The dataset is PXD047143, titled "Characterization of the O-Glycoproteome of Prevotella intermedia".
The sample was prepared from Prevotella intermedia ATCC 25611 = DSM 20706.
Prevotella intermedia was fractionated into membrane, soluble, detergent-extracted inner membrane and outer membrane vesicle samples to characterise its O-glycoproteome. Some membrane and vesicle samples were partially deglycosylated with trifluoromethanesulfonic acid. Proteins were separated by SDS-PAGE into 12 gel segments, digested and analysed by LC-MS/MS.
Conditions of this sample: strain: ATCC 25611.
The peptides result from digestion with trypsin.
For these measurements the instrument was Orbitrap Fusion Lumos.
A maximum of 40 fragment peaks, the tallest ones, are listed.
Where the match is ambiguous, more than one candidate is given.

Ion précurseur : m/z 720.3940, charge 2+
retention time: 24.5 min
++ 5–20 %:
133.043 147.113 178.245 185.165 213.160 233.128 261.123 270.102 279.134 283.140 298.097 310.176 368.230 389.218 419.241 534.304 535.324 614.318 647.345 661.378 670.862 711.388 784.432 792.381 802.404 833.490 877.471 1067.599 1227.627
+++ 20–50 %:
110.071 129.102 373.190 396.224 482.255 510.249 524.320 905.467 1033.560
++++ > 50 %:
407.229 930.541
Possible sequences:
  VLC(+57.02)HPGQIKPYK (secure, 99%)
Mods: carbamidomethylation on C3 | Molecular formula: C66H106N18O16S | Calculated monoisotopic mass: 1438.7755 Da | Mass error: -1.4 ppm | Bond coverage: 10 of 11 | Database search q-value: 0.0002 | Protein match: Elongation factor Tu (tuf, A0A2G9IHV0) | Taxon: Prevotella intermedia | Neutral mass: 1438.773 Da | Cleavage: one end was not made by the enzyme | Order not fixed by the main ion series: G6-Q7
Explained peaks:
- 110.07: imm H
- 129.10: y1-H2O
- 133.04: imm C(cam)
- 147.11: y1
- 185.17: a2
- 213.16: b2
- 233.13: int. PY-CO
- 261.12: int. PY
- 270.10: int. C(+57.02)H-CO
- 283.14: int. PGQ
- 298.10: int. C(+57.02)H
- 310.18: y2
- 373.19: b3
- 389.22: y3-H2O
- 396.22: int. PGQI
- 407.23: y3
- 482.26: a4
- 510.25: b4
- 524.32: int. PGQIK
- 534.30: y9²⁺
- 535.32: y4
- 614.32: y10²⁺
- 647.35: b11²⁺
- 670.86: y11²⁺
- 711.39: precursor-H2O²⁺
- 792.38: b7
- 833.49: y7
- 877.47: a8
- 905.47: b8
- 930.54: y8
- 1033.56: b9
- 1067.60: y9
- 1227.63: y10